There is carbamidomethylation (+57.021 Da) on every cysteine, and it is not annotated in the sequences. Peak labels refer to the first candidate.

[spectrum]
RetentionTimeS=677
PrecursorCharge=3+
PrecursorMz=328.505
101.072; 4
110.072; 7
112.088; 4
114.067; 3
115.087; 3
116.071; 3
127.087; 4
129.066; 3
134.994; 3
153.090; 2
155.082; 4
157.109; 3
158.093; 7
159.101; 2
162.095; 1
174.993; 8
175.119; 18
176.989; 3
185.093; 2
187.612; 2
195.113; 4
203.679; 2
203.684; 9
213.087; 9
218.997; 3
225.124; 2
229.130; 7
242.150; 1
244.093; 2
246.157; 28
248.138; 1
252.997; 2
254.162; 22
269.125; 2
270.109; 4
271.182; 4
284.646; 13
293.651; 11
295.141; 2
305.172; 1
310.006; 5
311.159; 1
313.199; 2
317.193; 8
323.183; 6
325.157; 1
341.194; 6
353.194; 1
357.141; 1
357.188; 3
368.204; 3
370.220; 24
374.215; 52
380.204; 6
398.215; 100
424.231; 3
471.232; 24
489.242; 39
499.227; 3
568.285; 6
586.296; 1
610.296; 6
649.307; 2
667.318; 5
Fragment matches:
mz,ion
175.119,y1+
246.157,y2+
317.193,y3+
159.101,y3++
374.215,y4+
187.612,y4++
489.242,y5+
586.296,y6+
293.651,y6++
254.162,b2+
341.194,b3+
398.215,b4+
248.138,b5++
610.296,b6+
667.318,b7+
157.109,y1-H2O+
158.093,y1-NH3+
229.130,y2-NH3+
357.188,y4-NH3+
471.232,y5-H2O+
568.285,y6-H2O+
284.646,y6-H2O++
323.183,b3-H2O+
162.095,b3-H2O++
380.204,b4-H2O+
649.307,b7-H2O+
325.157,b7-H2O++
313.199,a3+
370.220,a4+
101.072,int. GA-CO
127.087,int. GP-CO
129.066,int. GA
155.082,int. GP
185.093,int. PS
213.087,int. PD
244.093,int. DGA
270.109,int. GPD
357.141,int. SGPD
112.088,Imm-R-NH3
Possible identities:
#1 RPSGPDGAAR - 99%
PTMs: none
Molecular formula: C39H66N16O14
Calculated monoisotopic mass: 982.4944 Da
Explained intensity: 85%
From protein: Polyhomeotic-like protein 3 (PHC3, Q8NDX5)

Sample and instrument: In terms of species, the sample is from Homo sapiens. The sample: strain: U2OS; material: cells; method: Q Exactive HF; fraction: F1. Digestion protease: trypsin. The data were collected using HCD fragmentation.